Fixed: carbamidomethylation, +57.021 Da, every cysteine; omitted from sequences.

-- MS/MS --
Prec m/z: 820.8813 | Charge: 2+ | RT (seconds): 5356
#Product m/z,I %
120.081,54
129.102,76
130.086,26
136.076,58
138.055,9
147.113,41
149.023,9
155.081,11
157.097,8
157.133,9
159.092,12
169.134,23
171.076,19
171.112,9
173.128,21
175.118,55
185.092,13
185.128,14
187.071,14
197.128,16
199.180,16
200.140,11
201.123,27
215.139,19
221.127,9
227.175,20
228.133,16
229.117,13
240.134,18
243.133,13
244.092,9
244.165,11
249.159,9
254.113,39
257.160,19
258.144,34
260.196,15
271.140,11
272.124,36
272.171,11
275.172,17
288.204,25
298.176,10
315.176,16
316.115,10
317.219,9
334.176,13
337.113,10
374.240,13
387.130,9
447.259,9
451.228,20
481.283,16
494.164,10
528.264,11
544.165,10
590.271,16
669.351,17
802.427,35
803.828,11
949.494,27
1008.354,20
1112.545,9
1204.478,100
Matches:
* EGGGNNYFGEELVQK, probability 99%
Mods: none
Monoisotopic mass: 1639.7478 Da
Share of listed intensity explained: 36%
Cleavages seen: 8 of 14
Precursor neutral mass: 1639.748 Da
Residues whose order the peaks leave open: E1-G2, G4-N6, G9-L12
Peaks accounted for:
  120.081 immonium F
  129.102 y1-H2O
  130.086 y1-NH3
  136.076 immonium Y
  147.113 y1
  187.071 b2
  244.092 b3
  257.160 y2-H2O
  258.144 y2-NH3
  275.172 y2
  316.115 int GEE
  374.240 y3
  802.427 y7
  949.494 y8
  1008.354 b10-NH3
  1112.545 y9

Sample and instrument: Origin (species): Schistosoma mansoni. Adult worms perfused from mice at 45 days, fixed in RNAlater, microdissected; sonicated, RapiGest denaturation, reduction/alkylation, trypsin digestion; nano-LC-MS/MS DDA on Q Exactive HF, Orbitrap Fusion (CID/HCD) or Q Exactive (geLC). Experimental condition: material: male head; time: adult, 45 days after mouse infection; sex: male. Proteins were cut into peptides with trypsin.